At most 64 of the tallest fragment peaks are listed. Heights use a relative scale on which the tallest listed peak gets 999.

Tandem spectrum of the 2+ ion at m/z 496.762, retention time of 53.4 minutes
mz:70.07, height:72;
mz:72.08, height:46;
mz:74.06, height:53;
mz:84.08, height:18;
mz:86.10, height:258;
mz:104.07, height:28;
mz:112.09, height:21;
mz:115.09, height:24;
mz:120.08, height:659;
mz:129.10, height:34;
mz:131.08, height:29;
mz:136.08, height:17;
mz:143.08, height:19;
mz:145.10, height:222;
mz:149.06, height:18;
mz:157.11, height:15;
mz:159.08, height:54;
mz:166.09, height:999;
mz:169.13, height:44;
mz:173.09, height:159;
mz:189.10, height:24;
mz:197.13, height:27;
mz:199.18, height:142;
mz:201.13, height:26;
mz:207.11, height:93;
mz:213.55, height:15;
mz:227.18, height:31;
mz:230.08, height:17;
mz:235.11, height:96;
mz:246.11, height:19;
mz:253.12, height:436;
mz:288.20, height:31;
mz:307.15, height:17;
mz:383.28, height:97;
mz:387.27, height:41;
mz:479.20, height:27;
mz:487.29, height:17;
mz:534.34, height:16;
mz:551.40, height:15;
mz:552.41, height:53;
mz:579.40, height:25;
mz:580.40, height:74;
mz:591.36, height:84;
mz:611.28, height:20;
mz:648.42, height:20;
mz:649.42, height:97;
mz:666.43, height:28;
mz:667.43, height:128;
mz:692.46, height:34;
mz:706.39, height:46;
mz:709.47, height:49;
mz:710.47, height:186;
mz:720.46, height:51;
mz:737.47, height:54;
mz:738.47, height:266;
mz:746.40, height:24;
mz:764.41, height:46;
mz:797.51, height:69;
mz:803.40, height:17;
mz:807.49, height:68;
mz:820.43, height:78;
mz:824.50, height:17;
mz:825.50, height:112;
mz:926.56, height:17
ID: TANDGFVRL
Certainty: 99%
Mods: none
Molecular formula: C43H69N13O14
Observed mass: 991.509 Da
Order taken from the database: T1-A2, R8-L9
Assigned peaks: y2+ = 288.20 | y3+ = 387.27 | y4+ = 534.34 | y5+ = 591.36 | y6+ = 706.39 | y7+ = 820.43 | b2+ = 173.09 | y7-NH3+ = 803.40 | a1+ = 74.06 | a2+ = 145.10 | V immonium = 72.08 | L/I immonium = 86.10 | R-NH3 immonium = 112.09 | F immonium = 120.08
Probable co-eluting peptide: LIRPVSASF/2 at m/z 495.29, with y1+ = 166.09 | b2+ = 227.18 | y2+ = 253.12 | b3+ = 383.28 | b5+ = 579.40 | b6+ = 666.43 | b7+ = 737.47 | b8+ = 824.50

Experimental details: The study's record names Homo sapiens and Human immunodeficiency virus 1. Sample details: strain: CD4.221-C*12:02; material: B lymphoblastoid cells; treatment: HIV-1 NL4-3 infection; genotype: virus wild type; time: 3 days post infection; extract: HLA class I peptides (W6/32 immunoprecipitation); fraction: odd fraction pool. Enzyme: none (no digestion step). Instrument of acquisition: Q Exactive HF.